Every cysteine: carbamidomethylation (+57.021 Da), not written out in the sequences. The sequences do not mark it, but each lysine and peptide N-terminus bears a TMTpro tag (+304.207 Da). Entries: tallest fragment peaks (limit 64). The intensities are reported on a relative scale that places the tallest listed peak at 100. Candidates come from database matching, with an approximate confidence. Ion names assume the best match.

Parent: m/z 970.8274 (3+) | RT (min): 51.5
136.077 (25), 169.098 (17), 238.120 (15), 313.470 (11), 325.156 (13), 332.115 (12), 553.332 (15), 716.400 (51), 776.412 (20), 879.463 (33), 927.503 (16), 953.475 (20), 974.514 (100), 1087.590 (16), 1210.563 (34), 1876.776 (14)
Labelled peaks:
776.412,y6
974.514,y8
1087.590,y9
553.332,b2
716.400,b3
879.463,b4
1210.563,b7
169.098,PA internal
136.077,imm. Y
Likeliest peptide: FTYYTDDLSSPASALPTPQFTQR
Reliability: good
Other possibilities: none found
Mods: only the fixed ones | Chemical formula: C126[13C]7H197N29[15N]2O42 | Monoisotopic mass: 2909.4408 Da | Intensity explained: 75% | Species: Mus musculus | Neutral mass: 2909.460 Da | Order not shown by the fragments: F1-T2, T5-D7, L8-A14, P16-T17, P18-R23

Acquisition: The specimen is from Mus musculus. Recorded for this sample: material: medial prefrontal cortex. Proteolytic enzyme: trypsin. MS/MS acquired on Orbitrap Fusion Lumos.